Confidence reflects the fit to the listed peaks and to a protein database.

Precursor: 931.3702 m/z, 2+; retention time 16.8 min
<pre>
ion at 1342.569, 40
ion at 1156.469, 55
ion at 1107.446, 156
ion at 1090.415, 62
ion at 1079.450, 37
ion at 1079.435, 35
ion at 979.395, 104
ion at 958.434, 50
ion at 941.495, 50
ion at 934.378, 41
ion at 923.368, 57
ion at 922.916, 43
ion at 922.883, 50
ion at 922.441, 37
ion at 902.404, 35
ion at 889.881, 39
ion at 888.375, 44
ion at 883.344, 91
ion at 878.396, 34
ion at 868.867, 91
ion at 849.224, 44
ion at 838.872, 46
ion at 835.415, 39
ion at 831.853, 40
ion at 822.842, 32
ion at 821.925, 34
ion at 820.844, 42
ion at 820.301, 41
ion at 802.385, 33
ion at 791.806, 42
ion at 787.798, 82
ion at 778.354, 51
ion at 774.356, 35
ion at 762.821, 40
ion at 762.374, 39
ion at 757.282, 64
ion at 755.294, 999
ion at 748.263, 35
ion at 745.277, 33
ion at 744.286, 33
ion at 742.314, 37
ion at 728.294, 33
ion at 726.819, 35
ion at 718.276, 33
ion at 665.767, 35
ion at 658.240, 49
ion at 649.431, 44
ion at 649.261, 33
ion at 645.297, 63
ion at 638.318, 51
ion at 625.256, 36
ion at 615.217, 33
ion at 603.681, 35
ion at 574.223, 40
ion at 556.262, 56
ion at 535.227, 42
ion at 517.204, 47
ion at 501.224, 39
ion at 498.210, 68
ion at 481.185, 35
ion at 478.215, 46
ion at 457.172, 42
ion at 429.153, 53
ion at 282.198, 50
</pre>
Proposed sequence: SSLSC[Carbamidomethyl]GGGC[Carbamidomethyl]LQPC[Carbamidomethyl]C[Carbamidomethyl]YR
Posterior probability: 99%
Modified residues: carbamidomethylation on C5, carbamidomethylation on C9, carbamidomethylation on C13 and carbamidomethylation on C14 | Elemental formula: C72H116N24O26S4 | Theoretical neutral mass: 1860.7375 Da | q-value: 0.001 | Measured neutral mass: 1860.726 Da | Peptide ends: one end was not made by the enzyme | Order taken from the database: S1-L3, C5-G7, C9-L10, C14-R16
What each peak is:
* 481.185 = y3-NH3
* 498.210 = y3
* 517.204 = b5-H2O
* 574.223 = b6-H2O
* 649.261 = b7
* 658.240 = y4
* 744.286 = y12++
* 755.294 = y5
* 787.798 = y13++
* 883.344 = y6
* 979.395 = b10
* 1079.450 = a11
* 1090.415 = b11-NH3
* 1107.446 = b11
* 1156.469 = y8

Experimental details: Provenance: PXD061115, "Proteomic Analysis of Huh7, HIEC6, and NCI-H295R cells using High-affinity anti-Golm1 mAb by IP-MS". This sample is of Homo sapiens origin. Recorded for this sample: strain: HIEC-6; treatment: control IgG pull-down; extract: immunoprecipitation. Protease: trypsin. Note that the instrument was Bruker Daltonics timsTOF series.